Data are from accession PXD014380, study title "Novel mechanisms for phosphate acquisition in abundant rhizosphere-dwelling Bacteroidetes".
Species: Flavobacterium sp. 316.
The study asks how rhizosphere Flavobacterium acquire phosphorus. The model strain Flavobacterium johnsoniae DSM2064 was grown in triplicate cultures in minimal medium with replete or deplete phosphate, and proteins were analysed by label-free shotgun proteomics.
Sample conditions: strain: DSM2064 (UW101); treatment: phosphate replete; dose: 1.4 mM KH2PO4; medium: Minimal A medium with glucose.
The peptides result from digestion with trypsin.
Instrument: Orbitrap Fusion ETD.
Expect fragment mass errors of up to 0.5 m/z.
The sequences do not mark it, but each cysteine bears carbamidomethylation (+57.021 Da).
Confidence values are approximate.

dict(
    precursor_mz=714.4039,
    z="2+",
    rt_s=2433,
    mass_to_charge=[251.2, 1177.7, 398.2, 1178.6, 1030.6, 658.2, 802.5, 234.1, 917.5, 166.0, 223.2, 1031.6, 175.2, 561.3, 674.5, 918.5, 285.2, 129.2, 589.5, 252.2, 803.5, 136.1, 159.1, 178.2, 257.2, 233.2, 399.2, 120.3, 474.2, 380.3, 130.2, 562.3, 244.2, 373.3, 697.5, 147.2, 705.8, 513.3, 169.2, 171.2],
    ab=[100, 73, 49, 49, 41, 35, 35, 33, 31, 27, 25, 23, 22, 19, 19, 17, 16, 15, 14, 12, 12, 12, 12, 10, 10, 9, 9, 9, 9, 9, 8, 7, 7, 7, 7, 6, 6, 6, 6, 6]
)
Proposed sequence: LHFLDKISGLER
P(correct): 99%
Modified residues: none | Formula: C65H106N18O18 | Calculated mass: 1426.7932 Da | Error: -0.0 ppm | Share of listed intensity explained: 74% | Cleavages seen: 9 of 11 | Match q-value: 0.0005 | Neutral mass: 1426.793 Da
Peak identities: y1 (175.2); y4 (474.2); y5 (561.3); y6 (674.5); y7 (802.5); y8 (917.5); y9 (1030.6); y10 (1177.7); y10²⁺ (589.5); y11²⁺ (658.2); b2 (251.2); b3 (398.2); b2-H2O (233.2); b3-H2O (380.3); a2 (223.2); F immonium (120.3); y5 iso1 (562.3); y7 iso1 (803.5); y8 iso1 (918.5); y9 iso1 (1031.6); y10 iso1 (1178.6)